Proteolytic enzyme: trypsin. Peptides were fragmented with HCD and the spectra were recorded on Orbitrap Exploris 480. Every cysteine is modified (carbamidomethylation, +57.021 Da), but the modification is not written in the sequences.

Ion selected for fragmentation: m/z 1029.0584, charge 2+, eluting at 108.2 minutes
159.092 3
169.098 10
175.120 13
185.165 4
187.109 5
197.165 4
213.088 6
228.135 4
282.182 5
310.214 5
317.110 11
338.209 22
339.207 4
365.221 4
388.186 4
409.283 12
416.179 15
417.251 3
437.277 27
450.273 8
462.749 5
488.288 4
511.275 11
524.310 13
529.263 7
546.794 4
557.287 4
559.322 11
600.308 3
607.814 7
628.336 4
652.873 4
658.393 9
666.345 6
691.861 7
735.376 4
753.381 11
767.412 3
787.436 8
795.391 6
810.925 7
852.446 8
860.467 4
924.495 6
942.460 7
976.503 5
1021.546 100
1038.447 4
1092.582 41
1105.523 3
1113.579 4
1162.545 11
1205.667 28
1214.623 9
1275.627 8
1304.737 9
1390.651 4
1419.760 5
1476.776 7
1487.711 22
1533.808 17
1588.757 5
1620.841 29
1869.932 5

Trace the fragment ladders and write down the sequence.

At charge 2+, a precursor m/z of 1029.0584 gives a neutral mass of 2056.102 Da.

y series (read from the C-terminus; start 19.018, water plus a proton):
y1 175.120: +156.102 = R
y3 417.251: +242.131 = possibly E + L/I, or K + N (order not shown)
y4 488.288: +71.037 = A
y5 559.322: +71.034 = A
y6 658.393: +99.071 = V
y7 787.436: +129.043 = E
y8 924.495: +137.059 = H
y9 1021.546: +97.051 = P
y10 1092.582: +71.036 = A
y11 1205.667: +113.085 = L/I
y12 1304.737: +99.070 = V
y13 1419.760: +115.023 = D
y14 1476.776: +57.016 = G
y15 1533.808: +57.032 = G
y16 1620.841: +87.033 = S
From the final y ion to the whole peptide (MH+): 436.27 = an unresolved gap

Beginning at a proton (1.007), read the b ions from the N-terminus:
b? 338.209: +337.202 = an unresolved gap
b? 437.277: +99.068 = V
b? 524.310: +87.033 = S
b? 753.381: +229.071 = possibly D + N (order not shown)
b? 852.446: +99.065 = V

From these steps alone: (337.202 Da)VSGGDVLAPHEVAA(242.131 Da)R. L = Leu or Ile.

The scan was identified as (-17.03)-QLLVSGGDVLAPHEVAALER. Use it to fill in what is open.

Gap 337.202 -> (-17.03)-QLL (337.200)
Gap 242.131 -> LE (242.127)
The whole peptide comes to 2056.095 Da, against 2056.102 measured.

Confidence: 99%
Interpreted peaks:
internal AP 169.098
y1 175.120
internal VS 187.109
internal LAP 282.182
a3 310.214
internal SGGD 317.110
b3 338.209
a4 409.283
y3 417.251
b4 437.277
y4 488.288
b5 524.310
y10++ 546.794
y5 559.322
y12++ 652.873
y6 658.393
b14-NH3++ 691.861
b8-H2O 735.376
b8 753.381
y15++ 767.412
y7 787.436
y16++ 810.925
b9 852.446
y17++ 860.467
y8 924.495
y9 1021.546
y10 1092.582
y11 1205.667
y12 1304.737
y13 1419.760
y14 1476.776
y15 1533.808
y16 1620.841